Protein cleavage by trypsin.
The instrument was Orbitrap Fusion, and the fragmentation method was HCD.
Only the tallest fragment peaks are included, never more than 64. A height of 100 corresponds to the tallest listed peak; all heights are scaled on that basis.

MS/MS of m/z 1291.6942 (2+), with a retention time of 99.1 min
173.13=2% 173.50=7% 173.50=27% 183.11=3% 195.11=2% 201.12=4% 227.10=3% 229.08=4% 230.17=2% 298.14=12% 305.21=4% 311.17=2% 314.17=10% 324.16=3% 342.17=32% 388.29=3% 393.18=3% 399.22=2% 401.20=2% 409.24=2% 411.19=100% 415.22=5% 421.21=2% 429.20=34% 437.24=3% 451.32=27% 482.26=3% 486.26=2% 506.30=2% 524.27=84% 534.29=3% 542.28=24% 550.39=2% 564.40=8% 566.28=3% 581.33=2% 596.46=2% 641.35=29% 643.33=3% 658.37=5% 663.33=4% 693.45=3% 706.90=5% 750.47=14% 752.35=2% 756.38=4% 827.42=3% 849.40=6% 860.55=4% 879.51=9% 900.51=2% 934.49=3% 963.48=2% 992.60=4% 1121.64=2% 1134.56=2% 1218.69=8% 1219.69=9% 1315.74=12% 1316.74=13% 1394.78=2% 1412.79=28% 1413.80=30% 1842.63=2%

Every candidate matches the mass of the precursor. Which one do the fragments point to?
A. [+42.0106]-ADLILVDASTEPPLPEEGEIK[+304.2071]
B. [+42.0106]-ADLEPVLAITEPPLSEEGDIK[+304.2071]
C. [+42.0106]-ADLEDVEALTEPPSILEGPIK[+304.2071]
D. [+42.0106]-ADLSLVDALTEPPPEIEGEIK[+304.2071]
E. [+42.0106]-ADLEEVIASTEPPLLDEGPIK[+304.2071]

Choose D, [+42.0106]-ADLSLVDALTEPPPEIEGEIK[+304.2071]. Matching the b and y ions to the spectrum gives 11 for A, 4 for B, 4 for C, 18 for D and 4 for E.

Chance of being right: 99%
Peak annotations: 451.32 = y1, 564.40 = y2, 693.45 = y3, 750.47 = y4, 879.51 = y5, 992.60 = y6, 1121.64 = y7, 1218.69 = y8, 1315.74 = y9, 1412.79 = y10, 706.90 = y10(2+), 229.08 = b2, 342.17 = b3, 429.20 = b4, 542.28 = b5, 641.35 = b6, 756.38 = b7, 827.42 = b8, 1394.78 = y10-H2O, 324.16 = b3-H2O, 411.19 = b4-H2O, 524.27 = b5-H2O, 314.17 = a3, 401.20 = a4, 173.13 = internal-LS-CO, 183.11 = internal-LS-H2O, 195.11 = internal-PP, 201.12 = internal-LS, 227.10 = internal-EP, 399.22 = internal-LVDA, 415.22 = internal-SLVD, 421.21 = internal-EPPP, 437.24 = internal-PPEI, 534.29 = internal-PPPEI, 566.28 = internal-PPEIE, 663.33 = internal-PPPEIE, 305.21 = cleaved tag, 1219.69 = y8 isotope, 1316.74 = y9 isotope, 1413.80 = y10 isotope